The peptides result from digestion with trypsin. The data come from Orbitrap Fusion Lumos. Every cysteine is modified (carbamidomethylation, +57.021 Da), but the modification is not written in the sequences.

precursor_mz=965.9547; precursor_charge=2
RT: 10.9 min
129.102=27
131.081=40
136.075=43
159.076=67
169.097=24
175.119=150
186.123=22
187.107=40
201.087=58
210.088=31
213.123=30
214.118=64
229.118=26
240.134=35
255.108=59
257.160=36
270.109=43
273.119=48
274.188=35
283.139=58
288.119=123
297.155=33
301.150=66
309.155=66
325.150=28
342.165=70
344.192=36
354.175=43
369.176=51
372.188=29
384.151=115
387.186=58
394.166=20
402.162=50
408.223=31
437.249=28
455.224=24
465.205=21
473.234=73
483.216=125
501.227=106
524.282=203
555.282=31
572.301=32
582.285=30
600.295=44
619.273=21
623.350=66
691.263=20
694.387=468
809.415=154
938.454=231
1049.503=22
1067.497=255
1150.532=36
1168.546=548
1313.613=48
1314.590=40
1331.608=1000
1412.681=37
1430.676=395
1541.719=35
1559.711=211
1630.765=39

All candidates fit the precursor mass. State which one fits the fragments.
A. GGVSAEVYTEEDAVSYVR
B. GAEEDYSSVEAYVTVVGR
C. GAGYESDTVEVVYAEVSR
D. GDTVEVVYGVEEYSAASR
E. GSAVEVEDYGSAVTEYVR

Option A, GGVSAEVYTEEDAVSYVR. Count the b and y ions that match: 19 for A, 1 for B, 1 for C, 1 for D and 3 for E.

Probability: 0.99
Peak identities: 1331.61 -> y11, 1168.55 -> y10, 694.39 -> y6, 1430.68 -> y12, 1067.50 -> y9, 938.45 -> y8, 1559.71 -> y13, 524.28 -> y4, 809.42 -> y7, 175.12 -> y1, 483.22 -> b6-H2O, 288.12 -> int. SAE, 501.23 -> b6, 473.23 -> a6, 159.08 -> int. SA, 301.15 -> b4, 623.35 -> y5, 214.12 -> b3, 283.14 -> b4-H2O, 387.19 -> int. VSAE, 201.09 -> int. AE, 600.30 -> b7, 136.08 -> imm. Y, 354.18 -> b5-H2O, 270.11 -> int. SAE-H2O, 131.08 -> int. SA-CO, 187.11 -> int. VS, 1314.59 -> y11-NH3, 1630.77 -> y14, 257.16 -> y2-NH3, 1150.53 -> y10-H2O, 344.19 -> a5, 1541.72 -> y13-H2O, 274.19 -> y2, 572.30 -> a7, 582.29 -> b7-H2O, 372.19 -> b5, 437.25 -> y3, 229.12 -> int. EV, 169.10 -> int. VS-H2O, 186.12 -> a3